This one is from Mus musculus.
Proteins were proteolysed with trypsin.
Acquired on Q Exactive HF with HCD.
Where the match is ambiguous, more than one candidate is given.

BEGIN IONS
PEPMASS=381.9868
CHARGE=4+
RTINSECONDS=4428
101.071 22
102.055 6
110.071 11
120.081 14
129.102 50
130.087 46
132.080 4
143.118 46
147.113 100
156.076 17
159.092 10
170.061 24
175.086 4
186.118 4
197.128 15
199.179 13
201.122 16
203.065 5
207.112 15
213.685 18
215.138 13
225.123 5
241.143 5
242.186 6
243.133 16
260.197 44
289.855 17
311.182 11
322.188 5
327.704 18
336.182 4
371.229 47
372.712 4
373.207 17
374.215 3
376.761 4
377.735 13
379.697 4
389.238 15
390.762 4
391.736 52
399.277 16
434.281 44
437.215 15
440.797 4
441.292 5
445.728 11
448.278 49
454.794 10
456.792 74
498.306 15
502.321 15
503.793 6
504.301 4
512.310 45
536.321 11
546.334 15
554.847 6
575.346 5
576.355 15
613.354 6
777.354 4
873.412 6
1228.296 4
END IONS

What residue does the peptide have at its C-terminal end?
Lysine [K].

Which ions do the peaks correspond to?
y1 = 147.11, y2 = 260.20, y3 = 389.24, y4 = 502.32, b4 = 498.31, b5^2 = 327.70, b6^2 = 391.74, b7^2 = 448.28, b8^2 = 512.31, y1-H2O = 129.10, y1-NH3 = 130.09, y2-H2O = 242.19, y3-H2O = 371.23, y3-H2O^2 = 186.12, y5-NH3 = 613.35, b4-NH3^2 = 241.14, b8-NH3^2 = 503.79, a2 = 201.12, precursor-NH3^4 = 377.74, internal LE-CO = 215.14, internal LE-H2O = 225.12, internal LE = 243.13, Q immonium = 101.07, E immonium = 102.06

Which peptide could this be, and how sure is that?
DIRLRQLQLELK - 99%

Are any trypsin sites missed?
2, after R3 and R5.

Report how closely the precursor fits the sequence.
That is an error of +2.2 ppm, since the calculated m/z is 381.9860.